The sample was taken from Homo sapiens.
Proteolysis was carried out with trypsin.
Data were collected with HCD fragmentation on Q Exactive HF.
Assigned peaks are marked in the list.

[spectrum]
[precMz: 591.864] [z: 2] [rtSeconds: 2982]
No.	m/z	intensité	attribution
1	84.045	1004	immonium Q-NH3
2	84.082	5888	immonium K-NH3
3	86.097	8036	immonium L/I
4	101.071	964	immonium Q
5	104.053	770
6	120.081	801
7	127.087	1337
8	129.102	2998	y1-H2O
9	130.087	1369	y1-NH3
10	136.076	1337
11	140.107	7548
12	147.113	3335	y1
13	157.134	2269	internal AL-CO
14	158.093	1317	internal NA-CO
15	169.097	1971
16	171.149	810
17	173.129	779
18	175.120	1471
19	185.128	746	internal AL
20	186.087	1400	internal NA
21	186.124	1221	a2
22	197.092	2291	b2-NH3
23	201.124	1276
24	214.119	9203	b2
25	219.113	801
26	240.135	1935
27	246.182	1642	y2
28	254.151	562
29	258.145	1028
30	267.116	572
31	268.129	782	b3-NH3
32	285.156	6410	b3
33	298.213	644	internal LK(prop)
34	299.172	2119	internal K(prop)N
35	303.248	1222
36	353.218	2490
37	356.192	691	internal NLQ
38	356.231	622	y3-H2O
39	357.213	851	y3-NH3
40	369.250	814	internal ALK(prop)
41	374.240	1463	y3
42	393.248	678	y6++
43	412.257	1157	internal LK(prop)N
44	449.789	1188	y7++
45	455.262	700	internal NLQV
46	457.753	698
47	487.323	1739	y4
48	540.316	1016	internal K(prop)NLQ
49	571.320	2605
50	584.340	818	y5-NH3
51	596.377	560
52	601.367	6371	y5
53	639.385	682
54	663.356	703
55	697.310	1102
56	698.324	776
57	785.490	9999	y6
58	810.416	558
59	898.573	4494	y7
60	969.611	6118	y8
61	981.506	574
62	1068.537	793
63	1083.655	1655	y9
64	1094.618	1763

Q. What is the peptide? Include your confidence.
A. VNALK(prop)NLQVK, probability 90%